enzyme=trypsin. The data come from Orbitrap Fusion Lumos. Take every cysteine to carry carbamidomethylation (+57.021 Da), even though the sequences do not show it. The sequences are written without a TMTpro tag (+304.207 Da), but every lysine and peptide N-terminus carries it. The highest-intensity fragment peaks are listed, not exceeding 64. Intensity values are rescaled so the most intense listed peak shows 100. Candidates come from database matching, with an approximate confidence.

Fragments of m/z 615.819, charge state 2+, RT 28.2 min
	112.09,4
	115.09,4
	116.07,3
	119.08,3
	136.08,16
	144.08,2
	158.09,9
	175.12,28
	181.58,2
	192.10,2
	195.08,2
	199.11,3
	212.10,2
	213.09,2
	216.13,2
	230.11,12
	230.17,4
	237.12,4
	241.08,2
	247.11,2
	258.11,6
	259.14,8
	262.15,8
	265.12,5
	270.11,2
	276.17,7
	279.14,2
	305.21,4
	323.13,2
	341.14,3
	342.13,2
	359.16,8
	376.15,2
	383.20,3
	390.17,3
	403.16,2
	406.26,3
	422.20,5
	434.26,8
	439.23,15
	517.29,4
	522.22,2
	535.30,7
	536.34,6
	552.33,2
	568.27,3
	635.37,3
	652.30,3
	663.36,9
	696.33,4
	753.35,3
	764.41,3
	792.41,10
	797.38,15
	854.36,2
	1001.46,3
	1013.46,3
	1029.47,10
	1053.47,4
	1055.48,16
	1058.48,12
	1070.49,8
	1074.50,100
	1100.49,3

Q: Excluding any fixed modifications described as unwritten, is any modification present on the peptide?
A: No, there is none to report.

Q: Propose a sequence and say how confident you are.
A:
1) ETQEYTR - 99%

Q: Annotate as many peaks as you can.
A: {"175.12": "y1", "276.17": "y2", "439.23": "y3", "568.27": "y4", "696.33": "y5", "797.38": "y6", "434.26": "b1", "535.30": "b2", "663.36": "b3", "792.41": "b4", "158.09": "y1-NH3", "259.14": "y2-NH3", "422.20": "y3-NH3", "517.29": "b2-H2O", "406.26": "a1", "635.37": "a3", "764.41": "a4", "341.14": "internal TQE-H2O", "359.16": "internal TQE", "522.22": "internal TQEY", "112.09": "immonium R-NH3", "136.08": "immonium Y", "305.21": "intact tag"}

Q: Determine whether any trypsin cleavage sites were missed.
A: None were missed.

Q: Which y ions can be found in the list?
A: y1, y2, y3, y4, y5 and y6.